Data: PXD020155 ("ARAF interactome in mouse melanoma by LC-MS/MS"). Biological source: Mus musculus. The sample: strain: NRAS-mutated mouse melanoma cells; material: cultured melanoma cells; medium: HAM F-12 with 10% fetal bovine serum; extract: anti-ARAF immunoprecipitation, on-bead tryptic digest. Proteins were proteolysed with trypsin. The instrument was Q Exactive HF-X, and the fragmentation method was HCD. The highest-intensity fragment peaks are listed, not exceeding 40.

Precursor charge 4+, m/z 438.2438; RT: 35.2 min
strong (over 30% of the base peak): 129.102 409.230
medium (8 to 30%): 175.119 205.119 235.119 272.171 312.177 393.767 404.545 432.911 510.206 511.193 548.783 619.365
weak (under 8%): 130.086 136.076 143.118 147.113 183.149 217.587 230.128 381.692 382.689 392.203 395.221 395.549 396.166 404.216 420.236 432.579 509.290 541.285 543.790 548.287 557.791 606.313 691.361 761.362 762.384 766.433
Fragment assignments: 175.119 y1, 312.177 y2, 409.230 y3, 205.119 y3^2+, 619.365 y5, 766.433 y6, 392.203 y3-NH3, 396.166 b3-NH3, 510.206 b4-H2O, 511.193 b4-NH3, 557.791 b9-NH3^2+, 606.313 b10-NH3^2+, 235.119 int PH
Leading candidate: QFHDSKIKFPLPHR
Probability correct: 90%
Close rivals: none close
Calculated mass: 1748.9475 Da
Mass error: -0.8 ppm
Share of listed intensity explained: 54%
Bond coverage: 5 of 13
Species: Mus musculus
Measured neutral mass: 1748.946 Da